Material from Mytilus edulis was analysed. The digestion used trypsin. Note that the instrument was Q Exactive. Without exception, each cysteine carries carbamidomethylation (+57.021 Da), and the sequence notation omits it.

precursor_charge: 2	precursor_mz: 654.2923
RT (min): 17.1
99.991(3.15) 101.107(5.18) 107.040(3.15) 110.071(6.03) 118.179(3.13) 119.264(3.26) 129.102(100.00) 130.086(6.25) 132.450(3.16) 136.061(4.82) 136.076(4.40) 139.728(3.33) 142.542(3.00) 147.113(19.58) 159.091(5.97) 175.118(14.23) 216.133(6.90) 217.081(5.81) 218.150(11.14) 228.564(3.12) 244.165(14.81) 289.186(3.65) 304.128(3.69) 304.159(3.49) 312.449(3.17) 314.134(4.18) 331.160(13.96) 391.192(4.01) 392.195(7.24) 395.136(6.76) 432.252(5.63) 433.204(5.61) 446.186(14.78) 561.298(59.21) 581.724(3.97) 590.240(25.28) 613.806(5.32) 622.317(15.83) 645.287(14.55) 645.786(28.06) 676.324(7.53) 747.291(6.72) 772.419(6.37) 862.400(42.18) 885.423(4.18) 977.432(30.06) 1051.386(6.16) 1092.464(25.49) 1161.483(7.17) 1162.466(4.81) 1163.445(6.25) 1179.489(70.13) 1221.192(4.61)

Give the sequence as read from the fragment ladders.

For the precursor at m/z 654.2923 in charge state 2+, the neutral mass is 1306.570 Da.

y series, read from the C-terminus, starting from water plus a proton (19.018):
y1 147.113: +128.095 = K
y3 432.252: +285.139 = maybe E + R, or V + W; order not shown
y4 561.298: +129.046 = E
y5 676.324: +115.026 = D
y6 862.400: +186.076 = W
y7 977.432: +115.032 = D
y8 1092.464: +115.032 = D
y9 1179.489: +87.025 = S
From the last y ion up to MH+: 128.09 = K

b ladder (N-terminus first), start = proton (1.007):
b2 216.133: +215.126 = maybe K + S; order not shown
b3 331.160: +115.027 = D
b4 446.186: +115.026 = D
b6 747.291: +301.105 = maybe D + W; order not shown
b? 1161.483: +414.192 = a stretch that the mass alone does not identify
Remainder from the last b ion to MH+ minus water: 128.08 = K

These steps get as far as KSDDWDE(285.139 Da)K, leaving the gaps open.

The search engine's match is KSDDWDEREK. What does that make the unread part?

285.139: RE, 285.144 by calculation
Total: 1306.579 Da calculated, 1306.570 Da from the precursor.

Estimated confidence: fairly confident
Labelled peaks:
a1 101.107
y1-H2O 129.102
y1-NH3 130.086
y1 147.113
immonium W 159.091
b2 216.133
b3-NH3 314.134
b3 331.160
y3 432.252
b4 446.186
y4 561.298
y9++ 590.240
precursor-H2O++ 645.287
precursor-NH3++ 645.786
y5 676.324
b6 747.291
y6 862.400
y7 977.432
y8 1092.464
b9 1161.483
y9-NH3 1162.466
y9 1179.489